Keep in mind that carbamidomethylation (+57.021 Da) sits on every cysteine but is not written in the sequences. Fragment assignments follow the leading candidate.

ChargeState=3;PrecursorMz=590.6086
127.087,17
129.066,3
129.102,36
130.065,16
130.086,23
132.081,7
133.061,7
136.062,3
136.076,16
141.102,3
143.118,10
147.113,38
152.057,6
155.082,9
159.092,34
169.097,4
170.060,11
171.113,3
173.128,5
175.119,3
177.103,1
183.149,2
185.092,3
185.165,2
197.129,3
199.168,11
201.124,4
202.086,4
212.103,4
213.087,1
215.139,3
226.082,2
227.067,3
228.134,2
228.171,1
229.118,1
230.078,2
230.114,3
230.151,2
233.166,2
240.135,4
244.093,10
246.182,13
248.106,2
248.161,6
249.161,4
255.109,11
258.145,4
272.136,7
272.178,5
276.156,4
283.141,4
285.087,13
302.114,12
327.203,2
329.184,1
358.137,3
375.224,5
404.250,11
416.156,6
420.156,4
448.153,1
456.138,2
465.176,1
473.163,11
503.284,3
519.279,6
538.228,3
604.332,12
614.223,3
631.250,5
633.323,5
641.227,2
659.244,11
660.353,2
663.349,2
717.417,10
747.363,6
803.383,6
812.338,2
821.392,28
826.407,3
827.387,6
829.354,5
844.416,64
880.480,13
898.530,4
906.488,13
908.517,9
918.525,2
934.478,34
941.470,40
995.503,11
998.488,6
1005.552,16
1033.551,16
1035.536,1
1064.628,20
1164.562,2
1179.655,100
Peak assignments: 147.113 = y1 | 248.161 = y2 | 404.250 = y4 | 519.279 = y5 | 633.323 = y6 | 747.363 = y7 | 844.416 = y8 | 941.470 = y9 | 998.488 = y10 | 244.093 = b2 | 358.137 = b3 | 473.163 = b4 | 659.244 = b5 | 829.354 = b7 | 129.102 = y1-H2O | 130.086 = y1-NH3 | 230.151 = y2-H2O | 826.407 = y8-H2O | 827.387 = y8-NH3 | 226.082 = b2-H2O | 227.067 = b2-NH3 | 456.138 = b4-NH3 | 641.227 = b5-H2O | 631.250 = a5 | 240.135 = int. GVT-H2O | 258.145 = int. GVT | 416.156 = int. NDW | 538.228 = int. PPNNN[Deamidated] | 159.092 = imm. W
Interpretation: DQNDWIGPPNNN[Deamidated]GVTK
Match probability: 98%
Chemical formula: C75H112N22O28
Precursor error: +1.3 ppm
Bond coverage: 13 of 15
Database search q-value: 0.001
Order not fixed by the main ion series: D1-Q2, G13-V14

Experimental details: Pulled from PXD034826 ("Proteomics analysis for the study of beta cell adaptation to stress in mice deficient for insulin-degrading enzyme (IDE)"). This one is from Mus musculus. Sample details: strain: NOD; material: pancreatic islets. Enzyme: trypsin. Mass spectrometer: timsTOF. These are deconvoluted peaks, so an ion of higher charge, the precursor included, can appear at its 1+ m/z.